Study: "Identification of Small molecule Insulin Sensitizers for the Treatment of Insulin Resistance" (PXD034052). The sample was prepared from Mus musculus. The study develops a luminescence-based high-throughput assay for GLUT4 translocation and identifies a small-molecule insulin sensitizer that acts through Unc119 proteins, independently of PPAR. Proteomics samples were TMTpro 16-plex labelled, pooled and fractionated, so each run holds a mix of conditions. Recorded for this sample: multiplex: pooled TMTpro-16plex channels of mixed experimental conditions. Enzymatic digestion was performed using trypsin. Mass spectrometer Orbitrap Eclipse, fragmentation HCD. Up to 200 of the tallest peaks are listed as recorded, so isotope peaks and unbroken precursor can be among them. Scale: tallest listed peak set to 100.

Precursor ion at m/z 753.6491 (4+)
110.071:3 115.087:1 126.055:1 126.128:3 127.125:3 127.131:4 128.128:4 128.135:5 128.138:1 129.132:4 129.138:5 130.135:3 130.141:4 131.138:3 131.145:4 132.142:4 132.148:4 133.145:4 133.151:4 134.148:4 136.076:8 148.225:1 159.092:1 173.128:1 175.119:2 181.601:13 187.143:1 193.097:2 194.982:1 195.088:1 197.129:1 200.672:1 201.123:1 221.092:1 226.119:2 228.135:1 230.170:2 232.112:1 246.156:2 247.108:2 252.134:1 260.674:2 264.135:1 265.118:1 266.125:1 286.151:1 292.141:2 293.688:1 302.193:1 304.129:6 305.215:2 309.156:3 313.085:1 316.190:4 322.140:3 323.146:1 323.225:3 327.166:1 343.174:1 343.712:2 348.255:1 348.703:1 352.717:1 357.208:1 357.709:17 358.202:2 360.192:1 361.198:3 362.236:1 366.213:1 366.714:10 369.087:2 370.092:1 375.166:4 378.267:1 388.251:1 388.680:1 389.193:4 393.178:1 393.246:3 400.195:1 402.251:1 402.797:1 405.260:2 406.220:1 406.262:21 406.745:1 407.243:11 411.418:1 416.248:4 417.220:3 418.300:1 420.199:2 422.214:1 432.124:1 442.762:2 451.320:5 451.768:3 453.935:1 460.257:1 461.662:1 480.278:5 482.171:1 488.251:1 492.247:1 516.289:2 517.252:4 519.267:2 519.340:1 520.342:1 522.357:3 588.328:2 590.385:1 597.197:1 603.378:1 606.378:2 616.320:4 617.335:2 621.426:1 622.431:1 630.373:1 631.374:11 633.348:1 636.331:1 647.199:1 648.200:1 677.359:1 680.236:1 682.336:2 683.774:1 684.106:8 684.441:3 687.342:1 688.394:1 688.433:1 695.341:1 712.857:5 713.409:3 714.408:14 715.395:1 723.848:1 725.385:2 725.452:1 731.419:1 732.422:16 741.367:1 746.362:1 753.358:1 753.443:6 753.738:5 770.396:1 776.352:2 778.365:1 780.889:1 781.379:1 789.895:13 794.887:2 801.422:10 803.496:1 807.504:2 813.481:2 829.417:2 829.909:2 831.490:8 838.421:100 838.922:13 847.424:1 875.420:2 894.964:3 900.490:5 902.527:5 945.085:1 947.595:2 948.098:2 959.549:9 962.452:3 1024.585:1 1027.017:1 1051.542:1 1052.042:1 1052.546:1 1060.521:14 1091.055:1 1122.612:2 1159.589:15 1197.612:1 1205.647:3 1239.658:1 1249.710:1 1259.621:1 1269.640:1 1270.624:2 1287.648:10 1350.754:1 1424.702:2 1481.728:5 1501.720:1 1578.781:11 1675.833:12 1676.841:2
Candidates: {"[TMTpro]-TPQTVAGYTIPPGHQVC[Carbamidomethyl]VSPTVNQR": 0.99}
Modifications: a TMTpro tag on the N-terminus and carbamidomethylation on C17
Calculated monoisotopic mass: 3010.5619 Da
Mass error: +1.8 ppm
Matched intensity: 67%
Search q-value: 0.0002
Protein's organism: Mus musculus
Measured neutral mass: 3010.567 Da
Order not shown by the fragments: P2-Q3, S19-P20, N23-Q24
Annotated peaks: y1 at 175.119, y3 at 417.220, y4 at 516.289, y5 at 617.335, y7 at 801.422, y8 at 900.490, y9 at 1060.521, y10 at 1159.589, y11 at 1287.648, y12 at 1424.702, y12^2+ at 712.857, y13 at 1481.728, y13^2+ at 741.367, y14 at 1578.781, y14^2+ at 789.895, y15 at 1675.833, y15^2+ at 838.421, y16^2+ at 894.964, y18^2+ at 1027.017, y20^2+ at 1091.055, b1 at 406.262, b3 at 631.374, b4 at 732.422, b5 at 831.490, b6 at 902.527, b7 at 959.549, b8 at 1122.612, y2-NH3 at 286.151, y3-NH3 at 400.195, y11-H2O at 1269.640, y11-NH3 at 1270.624, y14-H2O^2+ at 780.889, y14-NH3^2+ at 781.379, y15-H2O^2+ at 829.417, b4-H2O at 714.408, b4-NH3 at 715.395, b5-H2O at 813.481, b9-H2O at 1205.647, a1 at 378.267, a3 at 603.378, a5 at 803.496, int TV-CO at 173.128, int GY-CO at 193.097, int GH at 195.088, int TV at 201.123, int GY at 221.092, int PQ at 226.119, int QV at 228.135, int YT-H2O at 247.108, int PPG at 252.134, int YT at 265.118, int HQ at 266.125, int PGH at 292.141, int GYT-H2O at 304.129, int PQT-H2O at 309.156, int GYT at 322.140, int GHQ at 323.146, int PQT at 327.166, int PPGH at 389.193, int AGYT at 393.178, int PGHQ at 420.199, int GHQV at 422.214, int PPGHQ at 517.252, int PGHQV at 519.267, int PPGHQV at 616.320, imm H at 110.071, imm Y at 136.076, tag ion at 305.215, reporter at 126.128, reporter at 127.125, reporter at 127.131, reporter at 128.128, reporter at 128.135, reporter at 128.138, reporter at 129.132, reporter at 129.138, reporter at 130.135, reporter at 130.141, reporter at 131.138, reporter at 131.145, reporter at 132.142, reporter at 132.148, reporter at 133.145, reporter at 133.151, reporter at 134.148, y15^2+ isotope at 838.922, y15 isotope at 1676.841